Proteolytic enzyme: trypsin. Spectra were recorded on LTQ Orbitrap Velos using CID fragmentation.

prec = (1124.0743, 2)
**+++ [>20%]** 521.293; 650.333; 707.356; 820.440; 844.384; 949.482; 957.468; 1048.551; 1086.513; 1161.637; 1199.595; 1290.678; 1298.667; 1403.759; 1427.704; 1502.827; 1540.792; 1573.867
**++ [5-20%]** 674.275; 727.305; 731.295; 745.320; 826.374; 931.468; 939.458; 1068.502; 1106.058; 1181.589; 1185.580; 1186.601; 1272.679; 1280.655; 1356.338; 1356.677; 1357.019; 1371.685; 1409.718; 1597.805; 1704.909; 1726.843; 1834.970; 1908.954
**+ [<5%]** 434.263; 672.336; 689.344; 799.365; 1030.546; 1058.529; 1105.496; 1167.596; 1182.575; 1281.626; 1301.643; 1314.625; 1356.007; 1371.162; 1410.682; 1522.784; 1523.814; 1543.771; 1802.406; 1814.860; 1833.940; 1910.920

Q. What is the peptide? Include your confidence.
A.
#1 IGDGAEMAVLELVELGESLSSK | 0.99

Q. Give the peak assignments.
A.
y4: 434.26
y5 +S: 521.29
y6 +E: 650.33
y7 +G: 707.36
y8 +L: 820.44
y9 +E: 949.48
y10 +V: 1048.55
y11 +L: 1161.64
y12 +E: 1290.68
y13 +L: 1403.76
y14 +V: 1502.83
y15 +A: 1573.87
y16 +M: 1704.91
y17 +E: 1833.94
b7: 674.28
b8 +A: 745.32
b9 +V: 844.38
b10 +L: 957.47
b11 +E: 1086.51
b12 +L: 1199.60
b13 +V: 1298.67
b14 +E: 1427.70
b15 +L: 1540.79
b16 +G: 1597.81
b17 +E: 1726.84
y7-H2O: 689.34
y9-H2O: 931.47
y10-H2O: 1030.55
y12-H2O: 1272.68
y21-H2O++: 1058.53
b8-H2O: 727.31
b9-H2O: 826.37
b10-H2O: 939.46
b11-H2O: 1068.50
b12-H2O: 1181.59
b13-H2O: 1280.66
b15-H2O: 1522.78
b19-H2O: 1908.95

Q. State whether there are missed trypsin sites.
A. Count: 0.